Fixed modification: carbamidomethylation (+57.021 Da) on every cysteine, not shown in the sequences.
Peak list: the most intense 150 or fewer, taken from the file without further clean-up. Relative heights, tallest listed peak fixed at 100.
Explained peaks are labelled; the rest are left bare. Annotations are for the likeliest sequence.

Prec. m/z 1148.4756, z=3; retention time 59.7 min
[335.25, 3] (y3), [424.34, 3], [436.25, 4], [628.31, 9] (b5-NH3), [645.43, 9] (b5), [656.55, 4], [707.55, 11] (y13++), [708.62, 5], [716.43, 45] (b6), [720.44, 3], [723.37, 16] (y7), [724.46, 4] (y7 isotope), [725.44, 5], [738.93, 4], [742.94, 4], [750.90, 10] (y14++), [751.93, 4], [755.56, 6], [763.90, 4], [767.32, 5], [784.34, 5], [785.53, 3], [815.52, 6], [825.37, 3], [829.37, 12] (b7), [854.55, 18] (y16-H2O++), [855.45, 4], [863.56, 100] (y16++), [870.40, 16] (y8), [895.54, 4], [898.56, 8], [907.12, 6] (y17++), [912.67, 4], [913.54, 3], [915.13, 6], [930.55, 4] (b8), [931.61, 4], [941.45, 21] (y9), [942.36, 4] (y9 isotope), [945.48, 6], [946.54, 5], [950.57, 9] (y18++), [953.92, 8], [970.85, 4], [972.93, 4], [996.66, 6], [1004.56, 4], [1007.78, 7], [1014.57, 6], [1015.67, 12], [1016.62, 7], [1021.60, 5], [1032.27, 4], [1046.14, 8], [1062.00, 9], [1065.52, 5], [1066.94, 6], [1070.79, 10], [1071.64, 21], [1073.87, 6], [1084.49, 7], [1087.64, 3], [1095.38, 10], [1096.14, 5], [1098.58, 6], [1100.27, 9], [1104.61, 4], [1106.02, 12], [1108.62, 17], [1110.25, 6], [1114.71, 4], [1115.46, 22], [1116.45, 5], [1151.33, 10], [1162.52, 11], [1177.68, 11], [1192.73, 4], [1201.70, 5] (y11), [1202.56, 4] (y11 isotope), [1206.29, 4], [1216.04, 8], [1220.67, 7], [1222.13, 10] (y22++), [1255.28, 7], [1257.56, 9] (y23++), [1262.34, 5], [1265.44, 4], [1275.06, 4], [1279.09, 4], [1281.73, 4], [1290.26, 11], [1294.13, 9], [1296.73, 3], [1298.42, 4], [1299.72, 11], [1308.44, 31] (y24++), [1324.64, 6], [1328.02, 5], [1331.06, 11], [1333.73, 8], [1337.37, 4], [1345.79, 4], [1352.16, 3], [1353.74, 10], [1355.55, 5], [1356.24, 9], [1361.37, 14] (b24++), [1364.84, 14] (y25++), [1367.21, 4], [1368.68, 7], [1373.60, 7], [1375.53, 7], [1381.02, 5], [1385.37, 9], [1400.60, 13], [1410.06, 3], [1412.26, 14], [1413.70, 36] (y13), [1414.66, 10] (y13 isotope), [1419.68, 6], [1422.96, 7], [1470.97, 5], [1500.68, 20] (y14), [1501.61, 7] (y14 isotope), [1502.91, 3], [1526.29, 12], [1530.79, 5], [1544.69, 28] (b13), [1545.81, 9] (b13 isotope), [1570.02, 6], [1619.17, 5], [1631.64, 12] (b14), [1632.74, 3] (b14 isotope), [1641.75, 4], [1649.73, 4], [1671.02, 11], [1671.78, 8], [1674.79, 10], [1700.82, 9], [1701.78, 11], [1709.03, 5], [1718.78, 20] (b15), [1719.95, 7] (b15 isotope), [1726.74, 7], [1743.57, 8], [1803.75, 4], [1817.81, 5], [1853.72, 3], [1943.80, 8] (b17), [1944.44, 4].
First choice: [Gln->pyro-Glu]-QQYQNALTACHMDSSPQSPDMEAFTDGDSTK (high)
Molecular formula: C141H211N39O56S3; Calculated monoisotopic mass: 3442.4024 Da; Bonds covered: 15 of 30; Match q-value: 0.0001; Measured neutral mass: 3442.405 Da; Order not fixed by the main ion series: Q1-N5, C10-D13, P16-Q17, P19-D20, M21-E22, T25-D28, S29-K31

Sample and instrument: Organisms in this study: Mus musculus and Rattus norvegicus. Sample conditions: material: brain membrane fraction; genotype: NRX3 knockout; treatment: affinity purification with anti-NRX3; method: Orbitrap Elite, CID top10. enzyme=trypsin. Spectra were acquired by CID fragmentation. The fragment scans are low resolution (about ±0.5 m/z).